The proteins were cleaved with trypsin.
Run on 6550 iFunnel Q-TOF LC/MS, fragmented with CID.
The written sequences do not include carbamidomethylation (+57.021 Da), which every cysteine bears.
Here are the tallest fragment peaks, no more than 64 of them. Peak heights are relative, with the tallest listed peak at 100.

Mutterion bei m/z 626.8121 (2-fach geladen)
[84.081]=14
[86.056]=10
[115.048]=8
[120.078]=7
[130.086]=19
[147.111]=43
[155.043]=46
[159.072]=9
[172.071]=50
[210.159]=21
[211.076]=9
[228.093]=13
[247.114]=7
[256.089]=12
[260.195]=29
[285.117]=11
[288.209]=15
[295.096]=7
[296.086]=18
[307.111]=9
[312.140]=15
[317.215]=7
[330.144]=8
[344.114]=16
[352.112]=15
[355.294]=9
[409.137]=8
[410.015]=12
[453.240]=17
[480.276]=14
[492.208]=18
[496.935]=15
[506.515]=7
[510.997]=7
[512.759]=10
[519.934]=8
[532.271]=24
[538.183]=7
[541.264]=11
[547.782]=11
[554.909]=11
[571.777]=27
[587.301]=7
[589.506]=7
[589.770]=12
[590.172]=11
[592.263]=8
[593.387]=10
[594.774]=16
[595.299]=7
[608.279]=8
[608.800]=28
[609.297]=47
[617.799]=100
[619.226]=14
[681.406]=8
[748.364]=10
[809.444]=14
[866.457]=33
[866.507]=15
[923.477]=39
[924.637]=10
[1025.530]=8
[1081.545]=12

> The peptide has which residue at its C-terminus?
Lysine (K)

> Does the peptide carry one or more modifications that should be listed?
None to report.

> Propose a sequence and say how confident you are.
1) GNGTGGESIYGLK (confident, 99%)

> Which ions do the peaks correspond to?
147.111: y1
260.195: y2
317.215: y3
480.276: y4
809.444: y7
866.457: y8
923.477: y9
512.759: y10++
1081.545: y11
172.071: b2
330.144: b4
130.086: y1-NH3
453.240: y9-H2O++
532.271: y11-H2O++
155.043: b2-NH3
617.799: parent-H2O++
115.048: internal-GG
84.081: imm. K-NH3

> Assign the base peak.
m/z 617.799 is identified as parent-H2O++, representing the whole peptide after loss of water.